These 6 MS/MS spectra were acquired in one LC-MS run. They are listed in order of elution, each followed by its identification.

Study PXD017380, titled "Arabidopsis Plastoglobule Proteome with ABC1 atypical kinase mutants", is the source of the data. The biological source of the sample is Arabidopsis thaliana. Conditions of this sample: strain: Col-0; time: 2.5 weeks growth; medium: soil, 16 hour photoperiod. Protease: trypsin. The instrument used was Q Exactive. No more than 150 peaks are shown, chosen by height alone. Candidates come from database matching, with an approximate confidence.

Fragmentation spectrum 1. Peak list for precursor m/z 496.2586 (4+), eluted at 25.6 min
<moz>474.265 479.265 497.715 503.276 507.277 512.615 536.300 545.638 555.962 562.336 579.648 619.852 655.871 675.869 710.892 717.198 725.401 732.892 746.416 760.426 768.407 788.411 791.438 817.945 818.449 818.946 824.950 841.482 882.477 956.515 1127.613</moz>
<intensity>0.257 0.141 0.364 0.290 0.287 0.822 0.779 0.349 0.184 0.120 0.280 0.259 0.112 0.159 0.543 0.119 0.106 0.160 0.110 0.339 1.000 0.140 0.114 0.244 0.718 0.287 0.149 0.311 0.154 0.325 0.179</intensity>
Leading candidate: DHRPISLHGPKPEAVEAE - 90%
Labelled peaks: b9²⁺ = 507.277, b14³⁺ = 512.615, b15³⁺ = 545.638, b11²⁺ = 619.852, b13²⁺ = 732.892, b14²⁺ = 768.407, b15²⁺ = 817.945, b16²⁺ = 882.477, b8 = 956.515

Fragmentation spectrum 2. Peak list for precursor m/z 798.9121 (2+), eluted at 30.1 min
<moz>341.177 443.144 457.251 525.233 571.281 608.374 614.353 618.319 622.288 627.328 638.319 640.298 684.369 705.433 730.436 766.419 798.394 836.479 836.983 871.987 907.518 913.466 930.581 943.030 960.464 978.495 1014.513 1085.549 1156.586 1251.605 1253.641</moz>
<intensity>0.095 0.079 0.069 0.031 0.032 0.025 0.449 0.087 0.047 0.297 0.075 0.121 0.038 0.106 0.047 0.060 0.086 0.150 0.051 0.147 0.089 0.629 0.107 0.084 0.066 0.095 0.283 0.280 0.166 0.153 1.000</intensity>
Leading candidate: TEIPAATPSDPQLKE - 90%
Labelled peaks: int PSDPQ = 525.233, y5 = 614.353, y12-H2O²⁺ = 618.319, y12²⁺ = 627.328, int PSDPQL = 638.319, y8 = 913.466, y9 = 1014.513, y10 = 1085.549, y11 = 1156.586, y12 = 1253.641

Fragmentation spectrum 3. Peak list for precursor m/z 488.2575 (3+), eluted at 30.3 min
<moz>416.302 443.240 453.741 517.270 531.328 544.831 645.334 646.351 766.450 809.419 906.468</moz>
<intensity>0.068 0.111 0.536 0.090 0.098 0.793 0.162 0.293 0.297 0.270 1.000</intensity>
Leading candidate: NVETLPYDDLKR - 90%
Labelled peaks: y3 = 416.302, y7²⁺ = 453.741, y4 = 531.328, y5 = 646.351, y6 = 809.419, y7 = 906.468

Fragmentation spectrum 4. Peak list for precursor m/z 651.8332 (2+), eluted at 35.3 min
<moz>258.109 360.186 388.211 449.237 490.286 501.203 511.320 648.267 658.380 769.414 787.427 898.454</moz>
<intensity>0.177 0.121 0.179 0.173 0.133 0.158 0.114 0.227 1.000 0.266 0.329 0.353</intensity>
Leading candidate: (-17.03)-QYIQEPATIEK - 90%
Labelled peaks: int QE = 258.109, a3 = 360.186, y8-H2O²⁺ = 449.237, y4 = 490.286, y6 = 658.380, y7-H2O = 769.414, y7 = 787.427, y8-NH3 = 898.454

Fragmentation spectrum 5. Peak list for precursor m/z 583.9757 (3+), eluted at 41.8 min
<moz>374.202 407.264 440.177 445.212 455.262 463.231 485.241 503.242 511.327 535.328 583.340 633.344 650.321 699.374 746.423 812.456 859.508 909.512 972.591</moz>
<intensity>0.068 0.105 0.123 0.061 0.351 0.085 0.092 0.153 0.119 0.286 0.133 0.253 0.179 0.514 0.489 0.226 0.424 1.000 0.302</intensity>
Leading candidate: VDVNGPSTAPIYEFLK - 90%
Labelled peaks: y3 = 407.264, y7²⁺ = 455.262, b5 = 485.241, y11²⁺ = 633.344, int PIYEF = 650.321, y5 = 699.374, y6 = 812.456, y7 = 909.512

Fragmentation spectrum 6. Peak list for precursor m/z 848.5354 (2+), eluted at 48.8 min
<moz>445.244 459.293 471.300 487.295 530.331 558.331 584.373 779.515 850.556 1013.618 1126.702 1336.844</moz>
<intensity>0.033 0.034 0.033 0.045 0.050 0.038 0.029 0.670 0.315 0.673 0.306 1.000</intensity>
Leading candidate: FLVPLIYAPALPLIR - 90%
Labelled peaks: int IYAP = 445.244, int PLIY = 487.295, int PLIYA = 558.331, y7 = 779.515, y8 = 850.556, y9 = 1013.618, y10 = 1126.702, y12 = 1336.844